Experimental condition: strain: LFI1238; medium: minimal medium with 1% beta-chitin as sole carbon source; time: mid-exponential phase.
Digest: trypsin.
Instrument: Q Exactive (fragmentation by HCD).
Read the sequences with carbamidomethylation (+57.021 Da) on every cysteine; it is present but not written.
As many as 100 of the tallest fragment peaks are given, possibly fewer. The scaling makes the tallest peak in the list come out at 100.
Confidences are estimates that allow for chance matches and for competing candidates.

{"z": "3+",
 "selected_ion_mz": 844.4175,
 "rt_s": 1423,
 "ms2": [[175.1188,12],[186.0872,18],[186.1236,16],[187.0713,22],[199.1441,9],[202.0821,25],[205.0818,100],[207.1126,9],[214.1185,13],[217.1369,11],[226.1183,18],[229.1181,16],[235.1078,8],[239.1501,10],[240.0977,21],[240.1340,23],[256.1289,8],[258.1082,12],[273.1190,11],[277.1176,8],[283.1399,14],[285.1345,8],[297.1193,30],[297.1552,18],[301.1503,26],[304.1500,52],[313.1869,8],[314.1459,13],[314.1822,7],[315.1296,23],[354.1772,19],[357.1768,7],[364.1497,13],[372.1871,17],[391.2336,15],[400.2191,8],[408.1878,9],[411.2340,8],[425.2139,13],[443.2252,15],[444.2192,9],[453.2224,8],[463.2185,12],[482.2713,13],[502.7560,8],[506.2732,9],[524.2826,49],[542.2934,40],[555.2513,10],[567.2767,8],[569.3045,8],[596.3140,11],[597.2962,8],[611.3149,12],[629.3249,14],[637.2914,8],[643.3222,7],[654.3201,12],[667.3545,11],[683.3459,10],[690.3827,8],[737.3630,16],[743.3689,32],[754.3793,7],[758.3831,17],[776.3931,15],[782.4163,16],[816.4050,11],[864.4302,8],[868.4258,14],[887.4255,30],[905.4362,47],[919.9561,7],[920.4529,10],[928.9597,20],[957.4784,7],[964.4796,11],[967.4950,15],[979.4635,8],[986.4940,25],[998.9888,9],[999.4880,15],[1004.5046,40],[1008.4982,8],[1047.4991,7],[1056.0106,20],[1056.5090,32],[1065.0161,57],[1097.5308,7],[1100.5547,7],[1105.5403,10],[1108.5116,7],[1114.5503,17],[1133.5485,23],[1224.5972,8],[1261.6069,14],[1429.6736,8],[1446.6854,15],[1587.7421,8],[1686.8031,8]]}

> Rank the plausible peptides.
EGQKVSFEVEQGQKGPQASNVVGE, 99%

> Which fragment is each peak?
y2 at 205.08, y3 at 304.15, b2 at 187.07, b3 at 315.13, b4 at 443.23, b5 at 542.29, b6 at 629.32, b7 at 776.39, b8 at 905.44, b8^2+ at 453.22, b9 at 1004.50, b9^2+ at 502.76, b10 at 1133.55, b10^2+ at 567.28, b11 at 1261.61, b13 at 1446.69, b15^2+ at 816.41, b17^2+ at 928.96, b18^2+ at 964.48, b20^2+ at 1065.02, b21^2+ at 1114.55, y21-17^2+ at 1100.55, b3-18 at 297.12, b4-18 at 425.21, b5-18 at 524.28, b6-18 at 611.31, b7-18 at 758.38, b8-18 at 887.43, b8-18^2+ at 444.22, b9-18 at 986.49, b17-18^2+ at 919.96, b17-17^2+ at 920.45, b19-18^2+ at 998.99, b19-17^2+ at 999.49, b20-18^2+ at 1056.01, b20-17^2+ at 1056.51, b21-18^2+ at 1105.54, GQ internal at 186.09, KG internal at 186.12, VV internal at 199.14, SN internal at 202.08, SF-28 internal at 207.11, NV internal at 214.12, PQ internal at 226.12, EV internal at 229.12, SF internal at 235.11, EQ-18 internal at 240.10, EQ internal at 258.11, ASN internal at 273.12, FE internal at 277.12, GPQ internal at 283.14, PQA internal at 297.16, SNV internal at 301.15, NVV internal at 313.19, QGQ internal at 314.15, GQK internal at 314.18, GPQA internal at 354.18, VEQ internal at 357.18, SFE internal at 364.15, ASNV internal at 372.19, SNVV internal at 400.22, QKGP internal at 411.23, VSFE internal at 463.22, PQASNV internal at 597.30